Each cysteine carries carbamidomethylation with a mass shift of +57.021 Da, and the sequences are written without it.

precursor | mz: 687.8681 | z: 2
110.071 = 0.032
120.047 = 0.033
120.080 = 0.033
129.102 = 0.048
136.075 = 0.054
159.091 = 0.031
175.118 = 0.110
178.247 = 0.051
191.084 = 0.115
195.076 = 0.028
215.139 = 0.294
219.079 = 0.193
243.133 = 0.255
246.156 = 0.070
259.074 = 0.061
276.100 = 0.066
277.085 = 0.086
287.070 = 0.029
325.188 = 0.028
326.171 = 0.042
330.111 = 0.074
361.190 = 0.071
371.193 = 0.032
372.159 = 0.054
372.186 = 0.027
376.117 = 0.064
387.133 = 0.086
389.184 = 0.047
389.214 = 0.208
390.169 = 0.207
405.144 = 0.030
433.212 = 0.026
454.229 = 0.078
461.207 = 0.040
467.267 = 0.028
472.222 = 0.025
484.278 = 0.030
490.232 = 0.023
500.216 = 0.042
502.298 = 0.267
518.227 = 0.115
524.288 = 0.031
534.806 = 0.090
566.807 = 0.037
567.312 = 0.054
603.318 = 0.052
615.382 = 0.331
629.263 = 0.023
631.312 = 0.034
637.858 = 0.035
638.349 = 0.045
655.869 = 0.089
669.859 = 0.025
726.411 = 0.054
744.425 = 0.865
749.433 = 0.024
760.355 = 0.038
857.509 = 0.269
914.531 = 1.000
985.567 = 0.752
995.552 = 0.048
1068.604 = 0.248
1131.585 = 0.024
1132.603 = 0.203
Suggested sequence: LEM[Oxidation]AGIEIIE[Methyl]AR
Probability correct: 90%
Modified residues: oxidation on M3 and methylation on E10 | Chemical formula: C59H103N15O20S | Precursor mass error: -0.6 ppm | Matched intensity: 87% | Bonds covered: 10 of 11 | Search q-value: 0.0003 | Measured neutral mass: 1373.722 Da | Stretches of unproven order: L1-E2
Peaks accounted for:
110.071 = 0.032 [unknown]
120.047 = 0.033 [unknown]
120.080 = 0.033 [unknown]
129.102 = 0.048 [unknown]
136.075 = 0.054 [unknown]
159.091 = 0.031 [unknown]
175.118 = 0.110 [y1]
178.247 = 0.051 [unknown]
191.084 = 0.115 [M[Oxidation]A-CO internal]
195.076 = 0.028 [unknown]
215.139 = 0.294 [a2]
219.079 = 0.193 [M[Oxidation]A internal]
243.133 = 0.255 [b2]
246.156 = 0.070 [y2]
259.074 = 0.061 [EM[Oxidation]-H2O internal]
276.100 = 0.066 [M[Oxidation]AG internal]
277.085 = 0.086 [EM[Oxidation] internal]
287.070 = 0.029 [unknown]
325.188 = 0.028 [unknown]
326.171 = 0.042 [b3-CH4SO]
330.111 = 0.074 [unknown]
361.190 = 0.071 [unknown]
371.193 = 0.032 [AGIE internal]
372.159 = 0.054 [b3-H2O]
372.186 = 0.027 [y3-NH3]
376.117 = 0.064 [unknown]
387.133 = 0.086 [unknown]
389.184 = 0.047 [M[Oxidation]AGI internal]
389.214 = 0.208 [y3]
390.169 = 0.207 [b3]
405.144 = 0.030 [EM[Oxidation]AG internal]
433.212 = 0.026 [a4]
454.229 = 0.078 [b5-CH4SO]
461.207 = 0.040 [b4]
467.267 = 0.028 [unknown]
472.222 = 0.025 [unknown]
484.278 = 0.030 [y9-H2O²⁺]
490.232 = 0.023 [a5]
500.216 = 0.042 [b5-H2O]
502.298 = 0.267 [y4]
518.227 = 0.115 [b5]
524.288 = 0.031 [unknown]
534.806 = 0.090 [y10-CH4SO²⁺]
566.807 = 0.037 [y10²⁺]
567.312 = 0.054 [b6-CH4SO]
603.318 = 0.052 [a6]
615.382 = 0.331 [y5]
629.263 = 0.023 [unknown]
631.312 = 0.034 [b6]
637.858 = 0.035 [unknown]
638.349 = 0.045 [unknown]
655.869 = 0.089 [prec-CH4SO²⁺]
669.859 = 0.025 [unknown]
726.411 = 0.054 [y6-H2O]
744.425 = 0.865 [y6]
749.433 = 0.024 [unknown]
760.355 = 0.038 [b7]
857.509 = 0.269 [y7]
914.531 = 1.000 [y8]
985.567 = 0.752 [y9]
995.552 = 0.048 [unknown]
1068.604 = 0.248 [y10-CH4SO]
1131.585 = 0.024 [unknown]
1132.603 = 0.203 [y10]

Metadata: Sample source (organism): Prevotella intermedia ATCC 25611 = DSM 20706. Conditions of this sample: strain: ATCC 25611. Protease used: trypsin. Mass spectrometer used: Orbitrap Fusion Lumos.